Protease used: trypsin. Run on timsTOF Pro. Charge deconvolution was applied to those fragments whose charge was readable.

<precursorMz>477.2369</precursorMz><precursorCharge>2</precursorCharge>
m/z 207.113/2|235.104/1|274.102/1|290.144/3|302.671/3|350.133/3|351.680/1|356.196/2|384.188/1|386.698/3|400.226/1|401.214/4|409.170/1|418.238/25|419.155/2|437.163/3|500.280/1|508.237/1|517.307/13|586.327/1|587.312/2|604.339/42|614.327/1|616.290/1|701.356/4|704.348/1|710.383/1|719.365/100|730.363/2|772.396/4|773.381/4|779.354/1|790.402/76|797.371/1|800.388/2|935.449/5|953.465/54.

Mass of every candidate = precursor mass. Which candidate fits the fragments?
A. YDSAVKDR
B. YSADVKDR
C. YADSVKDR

Choose C, YADSVKDR.

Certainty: firm, 99%
Fragment assignments:
| m/z | ion |
|---|---|
| 207.113 | a2 |
| 235.104 | b2 |
| 274.102 | ADS internal |
| 290.144 | y2 |
| 302.671 | y5^2+ |
| 350.133 | b3 |
| 386.698 | y7-18^2+ |
| 400.226 | y3-18 |
| 401.214 | y3-17 |
| 409.170 | a4 |
| 418.238 | y3 |
| 419.155 | b4-18 |
| 437.163 | b4 |
| 500.280 | y4-17 |
| 517.307 | y4 |
| 586.327 | y5-18 |
| 587.312 | y5-17 |
| 604.339 | y5 |
| 701.356 | y6-18 |
| 719.365 | y6 |
| 772.396 | y7-18 |
| 773.381 | y7-17 |
| 779.354 | b7 |
| 790.402 | y7 |
| 953.465 | prec |